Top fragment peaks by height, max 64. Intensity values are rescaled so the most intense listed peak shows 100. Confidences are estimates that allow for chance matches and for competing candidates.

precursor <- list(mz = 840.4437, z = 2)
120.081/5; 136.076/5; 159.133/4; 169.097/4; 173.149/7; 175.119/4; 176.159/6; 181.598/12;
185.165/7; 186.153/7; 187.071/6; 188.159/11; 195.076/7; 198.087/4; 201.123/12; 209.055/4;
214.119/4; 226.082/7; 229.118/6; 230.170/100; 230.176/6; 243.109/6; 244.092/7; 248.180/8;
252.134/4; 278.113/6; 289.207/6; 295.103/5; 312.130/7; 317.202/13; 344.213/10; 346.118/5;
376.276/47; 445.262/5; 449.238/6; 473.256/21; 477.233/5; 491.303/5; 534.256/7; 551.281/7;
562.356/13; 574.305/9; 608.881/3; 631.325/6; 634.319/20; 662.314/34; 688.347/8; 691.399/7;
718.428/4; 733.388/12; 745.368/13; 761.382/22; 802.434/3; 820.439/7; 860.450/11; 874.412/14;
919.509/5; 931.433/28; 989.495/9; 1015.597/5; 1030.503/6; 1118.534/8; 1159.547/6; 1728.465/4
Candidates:
1. [TMT6plex]-SC[Carbamidomethyl]GQVVEEWK[TMT6plex] (very high)
PTMs: a TMT 6/10/11-plex tag on the N-terminus, carbamidomethylation on C2 and a TMT 6/10/11-plex tag on K10
Mass error: -1.5 ppm
Intensity explained: 51%
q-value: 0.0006
Measured neutral mass: 1678.873 Da
Identified fragments:
120.081/5 "unknown"; 136.076/5 "unknown"; 159.133/4 "unknown"; 169.097/4 "unknown"; 173.149/7 "unknown"; 175.119/4 "unknown"; 176.159/6 "unknown"; 181.598/12 "unknown";
185.165/7 "unknown"; 186.153/7 "unknown"; 187.071/6 "unknown"; 188.159/11 "unknown"; 195.076/7 "unknown"; 198.087/4 "unknown"; 201.123/12 "unknown"; 209.055/4 "unknown";
214.119/4 "unknown"; 226.082/7 "unknown"; 229.118/6 "unknown"; 230.170/100 "intact tag"; 230.176/6 "unknown"; 243.109/6 "unknown"; 244.092/7 "unknown"; 248.180/8 "unknown";
252.134/4 "unknown"; 278.113/6 "unknown"; 289.207/6 "a1"; 295.103/5 "unknown"; 312.130/7 "unknown"; 317.202/13 "b1"; 344.213/10 "unknown"; 346.118/5 "C[Carbamidomethyl]GQ internal";
376.276/47 "y1"; 445.262/5 "unknown"; 449.238/6 "a2"; 473.256/21 "unknown"; 477.233/5 "b2"; 491.303/5 "unknown"; 534.256/7 "b3"; 551.281/7 "unknown";
562.356/13 "y2"; 574.305/9 "unknown"; 608.881/3 "unknown"; 631.325/6 "unknown"; 634.319/20 "a4"; 662.314/34 "b4"; 688.347/8 "unknown"; 691.399/7 "y3";
718.428/4 "unknown"; 733.388/12 "a5"; 745.368/13 "unknown"; 761.382/22 "b5"; 802.434/3 "y4-H2O"; 820.439/7 "y4"; 860.450/11 "b6"; 874.412/14 "unknown";
919.509/5 "y5"; 931.433/28 "unknown"; 989.495/9 "b7"; 1015.597/5 "unknown"; 1030.503/6 "unknown"; 1118.534/8 "b8"; 1159.547/6 "unknown"; 1728.465/4 "unknown"

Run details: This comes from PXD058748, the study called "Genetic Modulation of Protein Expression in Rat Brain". The biological source of the sample is Rattus norvegicus. Recorded for this sample: material: whole brain. The proteins had been digested by trypsin. Tandem mass spectra were obtained on Orbitrap Fusion by means of HCD fragmentation.